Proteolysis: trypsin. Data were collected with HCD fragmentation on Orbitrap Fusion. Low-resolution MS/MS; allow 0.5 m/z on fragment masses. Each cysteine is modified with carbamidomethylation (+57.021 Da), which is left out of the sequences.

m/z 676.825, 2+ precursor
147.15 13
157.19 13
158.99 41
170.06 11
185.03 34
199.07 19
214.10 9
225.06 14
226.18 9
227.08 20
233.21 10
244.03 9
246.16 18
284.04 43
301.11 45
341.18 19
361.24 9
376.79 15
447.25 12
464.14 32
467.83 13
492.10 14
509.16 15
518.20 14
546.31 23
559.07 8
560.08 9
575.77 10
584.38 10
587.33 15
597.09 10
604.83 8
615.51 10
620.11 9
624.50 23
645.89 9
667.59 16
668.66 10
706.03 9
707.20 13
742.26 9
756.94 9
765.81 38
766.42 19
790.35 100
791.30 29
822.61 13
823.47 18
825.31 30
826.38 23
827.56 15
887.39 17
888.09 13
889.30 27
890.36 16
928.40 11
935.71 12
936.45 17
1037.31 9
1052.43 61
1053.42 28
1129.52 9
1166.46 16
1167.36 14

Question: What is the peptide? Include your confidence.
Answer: WNYVLMEQNR - confident, 99%

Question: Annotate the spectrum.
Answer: 790.35 is y(6) | 1052.43 is y(8) | 301.11 is b(2) | 284.04 is b(2)-NH3 | 464.14 is b(3) | 791.30 is y(6) iso1 | 1053.42 is y(8) iso1 | 889.30 is y(7) | 546.31 is y(4) | 936.45 is b(7) | 890.36 is y(7) iso1 | 1166.46 is y(9) | 1167.36 is y(9) iso1 | 447.25 is b(3)-NH3

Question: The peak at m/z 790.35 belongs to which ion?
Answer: The peak at m/z 790.35 is y(6): the last 6 residues (LMEQNR), charge 1+.